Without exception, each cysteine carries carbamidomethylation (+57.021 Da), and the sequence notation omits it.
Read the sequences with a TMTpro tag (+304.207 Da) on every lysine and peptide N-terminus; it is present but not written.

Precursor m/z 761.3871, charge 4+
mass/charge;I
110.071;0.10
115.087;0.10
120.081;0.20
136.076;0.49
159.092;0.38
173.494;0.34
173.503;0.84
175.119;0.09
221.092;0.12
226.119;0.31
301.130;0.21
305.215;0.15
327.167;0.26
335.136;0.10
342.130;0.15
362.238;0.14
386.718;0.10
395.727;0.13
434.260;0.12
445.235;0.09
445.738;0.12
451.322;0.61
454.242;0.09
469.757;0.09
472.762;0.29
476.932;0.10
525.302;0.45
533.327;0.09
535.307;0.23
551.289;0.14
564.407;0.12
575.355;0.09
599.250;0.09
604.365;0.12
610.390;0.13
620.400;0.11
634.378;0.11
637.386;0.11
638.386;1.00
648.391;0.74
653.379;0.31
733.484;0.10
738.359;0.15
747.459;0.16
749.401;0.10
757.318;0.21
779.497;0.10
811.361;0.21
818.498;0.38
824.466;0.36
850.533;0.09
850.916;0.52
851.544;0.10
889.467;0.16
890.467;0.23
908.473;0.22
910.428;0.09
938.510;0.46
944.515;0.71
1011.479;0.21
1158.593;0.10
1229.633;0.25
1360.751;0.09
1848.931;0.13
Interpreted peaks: 451.322 y(1) | 653.379 y(3) | 395.727 y(4)^2+ | 944.515 y(6) | 472.762 y(6)^2+ | 738.359 y(10)^2+ | 850.916 y(12)^2+ | 362.238 b(1) | 525.302 b(2) | 638.386 b(3) | 824.466 b(4) | 938.510 b(5) | 1158.593 b(7) | 1229.633 b(8) | 386.718 y(4)-H2O^2+ | 610.390 a(3) | 221.092 int. YG | 226.119 int. PQ | 301.130 int. WN | 327.167 int. PQT | 335.136 int. NYG | 342.130 int. EDP | 757.318 int. PQTWED | 110.071 H immonium | 136.076 Y immonium | 159.092 W immonium | 305.215 whole tag
ID: GYIWNYGAIPQTWEDPGHSDK (prob. 99%)
Modifications: only the fixed ones; Precursor mass error: +0.8 ppm; Cleavages seen: 13 of 20; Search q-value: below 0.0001; From protein: Inorganic pyrophosphatase (Ppa1, Q9D819); Species: Mus musculus; Measured neutral mass: 3041.519 Da

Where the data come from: The sample was taken from Mus musculus. The study tests whether the microbial metabolite imidazole propionate (ImP) drives atherosclerosis through the imidazoline-1 receptor in myeloid cells. Mouse bone marrow-derived macrophages and embryonic fibroblasts were treated in vitro with or without ImP (10 µM), with or without the receptor antagonist AGN192403, for 3 h, then analysed by proteomics and phosphoproteomics. Protease for the digest: trypsin. Recorded with HCD fragmentation (instrument: Orbitrap Fusion).